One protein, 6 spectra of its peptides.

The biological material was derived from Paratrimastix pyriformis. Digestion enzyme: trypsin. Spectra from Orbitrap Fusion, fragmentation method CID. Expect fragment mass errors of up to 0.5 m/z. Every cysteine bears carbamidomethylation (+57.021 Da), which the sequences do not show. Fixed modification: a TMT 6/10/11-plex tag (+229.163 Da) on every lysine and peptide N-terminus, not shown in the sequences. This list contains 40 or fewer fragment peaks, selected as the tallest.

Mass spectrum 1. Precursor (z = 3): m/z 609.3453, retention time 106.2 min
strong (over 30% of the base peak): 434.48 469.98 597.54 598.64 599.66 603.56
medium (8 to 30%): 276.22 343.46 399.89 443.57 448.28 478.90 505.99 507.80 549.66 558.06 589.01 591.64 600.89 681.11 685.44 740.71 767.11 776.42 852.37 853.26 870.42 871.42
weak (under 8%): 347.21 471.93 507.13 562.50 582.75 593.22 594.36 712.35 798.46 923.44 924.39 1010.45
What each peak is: 276.22 is y(2), 347.21 is y(3), 448.28 is y(4), 712.35 is y(6), 870.42 is y(8), 685.44 is b(5), 798.46 is b(6), 399.89 is b(6)^2, 478.90 is b(8)^2, 507.80 is b(9)^2, 558.06 is b(10)^2, 740.71 is b(13)^2, 776.42 is b(14)^2, 594.36 is y(5)-17, 923.44 is y(9)-18, 1010.45 is y(10)-18, 505.99 is y(10)-18^2, 562.50 is y(11)-18^2, 469.98 is b(8)-18^2, 681.11 is b(12)-18^2, 767.11 is b(14)-18^2, 343.46 is b(5)^2 or b(1), 603.56 is parent-18^3, 871.42 is y(8) isotope
Suggested sequence: LATVALSAGTTYTATR
ID confidence: 0.99

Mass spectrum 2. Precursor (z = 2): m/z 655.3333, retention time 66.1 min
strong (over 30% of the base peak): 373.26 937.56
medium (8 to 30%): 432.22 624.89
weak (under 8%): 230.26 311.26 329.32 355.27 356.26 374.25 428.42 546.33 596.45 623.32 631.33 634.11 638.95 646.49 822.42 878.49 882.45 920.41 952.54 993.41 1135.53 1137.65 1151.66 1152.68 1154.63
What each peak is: 373.26 is y(3), 878.49 is y(7), 432.22 is b(2), 546.33 is b(3), 822.42 is b(5), 937.56 is b(6), 355.27 is y(3)-18, 356.26 is y(3)-17, 646.49 is parent-18^2, 374.25 is y(3) isotope
Suggested sequence: SDNLYDPTR
ID confidence: 0.99

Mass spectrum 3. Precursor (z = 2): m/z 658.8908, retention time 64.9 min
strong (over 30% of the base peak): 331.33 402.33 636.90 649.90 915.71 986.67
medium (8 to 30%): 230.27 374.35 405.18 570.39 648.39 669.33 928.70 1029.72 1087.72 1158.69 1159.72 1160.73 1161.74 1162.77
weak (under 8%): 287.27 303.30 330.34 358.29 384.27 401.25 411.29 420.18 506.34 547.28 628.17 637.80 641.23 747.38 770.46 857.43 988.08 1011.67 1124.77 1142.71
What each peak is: 547.28 is y(5), 648.39 is y(6), 747.38 is y(7), 915.71 is y(9), 986.67 is y(10), 331.33 is b(1), 402.33 is b(2), 570.39 is b(4), 669.33 is b(5), 770.46 is b(6), 857.43 is b(7), 928.70 is b(8), 1029.72 is b(9), 1142.71 is b(10), 384.27 is b(2)-18, 1011.67 is b(9)-18, 1124.77 is b(10)-18, 303.30 is a(1), 374.35 is a(2), 649.90 is parent-18^2
Suggested sequence: TAPAVTSATIR
ID confidence: 0.99

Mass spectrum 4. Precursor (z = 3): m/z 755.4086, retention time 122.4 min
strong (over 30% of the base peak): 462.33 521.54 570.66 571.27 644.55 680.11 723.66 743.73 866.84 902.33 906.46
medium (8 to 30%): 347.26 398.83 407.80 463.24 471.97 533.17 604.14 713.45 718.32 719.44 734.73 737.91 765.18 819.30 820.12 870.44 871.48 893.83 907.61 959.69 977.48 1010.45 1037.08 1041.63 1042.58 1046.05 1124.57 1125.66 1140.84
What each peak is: 347.26 is y(3), 462.33 is y(4), 533.17 is y(5), 718.32 is y(7), 819.30 is y(8), 906.46 is y(9), 977.48 is y(10), 1124.57 is y(11), 713.45 is b(5), 407.80 is b(6)^2, 471.97 is b(7)^2, 1041.63 is b(8), 521.54 is b(8)^2, 644.55 is b(10)^2, 680.11 is b(11)^2, 723.66 is b(12)^2, 866.84 is b(15)^2, 902.33 is b(16)^2, 959.69 is b(17)^2, 1010.45 is b(18)^2, 765.18 is b(13)-18^2, 463.24 is y(4) isotope, 719.44 is y(7) isotope, 820.12 is y(8) isotope, 907.61 is y(9) isotope, 1125.66 is y(11) isotope
Suggested sequence: TAPTLTQVVFASTNAADTAR
ID confidence: 0.99

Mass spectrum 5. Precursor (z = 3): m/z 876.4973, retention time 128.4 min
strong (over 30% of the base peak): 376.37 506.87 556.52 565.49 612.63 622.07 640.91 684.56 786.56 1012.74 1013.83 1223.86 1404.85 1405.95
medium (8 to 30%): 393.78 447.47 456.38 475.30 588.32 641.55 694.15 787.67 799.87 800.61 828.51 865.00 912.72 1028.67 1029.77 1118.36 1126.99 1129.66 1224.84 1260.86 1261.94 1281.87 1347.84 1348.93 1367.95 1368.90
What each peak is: 376.37 is y(1), 475.30 is y(2), 786.56 is y(5), 393.78 is y(5)^2, 1012.74 is y(7), 506.87 is y(7)^2, 1223.86 is y(9), 612.63 is y(9)^2, 640.91 is y(10)^2, 1367.95 is y(11), 684.56 is y(11)^2, 828.51 is b(6), 1028.67 is b(8), 1129.66 is b(9), 565.49 is b(9)^2, 1260.86 is b(10), 1347.84 is b(11), 1404.85 is b(12), 1126.99 is b(20)^2, 622.07 is b(10)-18^2, 694.15 is b(12)-18^2, 912.72 is b(16)-18^2, 800.61 is y(13)^2 or a(6), 787.67 is y(5) isotope, 1013.83 is y(7) isotope, 1029.77 is b(8) isotope, 1224.84 is y(9) isotope, 1261.94 is b(10) isotope, 1348.93 is b(11) isotope, 1368.90 is y(11) isotope, 1405.95 is b(12) isotope
Suggested sequence: TVPSLTTVTMSGPNPEPTLVK
ID confidence: 0.99

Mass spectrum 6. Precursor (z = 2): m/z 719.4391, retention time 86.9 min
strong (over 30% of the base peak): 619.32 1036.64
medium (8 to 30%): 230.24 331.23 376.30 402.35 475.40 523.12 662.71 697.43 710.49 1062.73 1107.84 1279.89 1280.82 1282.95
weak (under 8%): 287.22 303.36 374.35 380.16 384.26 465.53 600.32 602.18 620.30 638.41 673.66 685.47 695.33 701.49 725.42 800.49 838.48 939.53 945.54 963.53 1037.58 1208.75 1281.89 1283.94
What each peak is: 376.30 is y(1), 475.40 is y(2), 638.41 is y(3), 725.42 is y(4), 838.48 is y(5), 939.53 is y(6), 1036.64 is y(7), 1107.84 is y(8), 331.23 is b(1), 402.35 is b(2), 600.32 is b(4), 800.49 is b(6), 963.53 is b(7), 1062.73 is b(8), 384.26 is b(2)-18, 695.33 is b(5)-18, 945.54 is b(7)-18, 303.36 is a(1), 374.35 is a(2), 685.47 is a(5), 710.49 is parent-18^2, 1037.58 is y(7) isotope
Suggested sequence: TAPTLSYVK
ID confidence: 0.99

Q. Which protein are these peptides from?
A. Outer membrane protein (PAPYR_5865, A0ABQ8UGU1).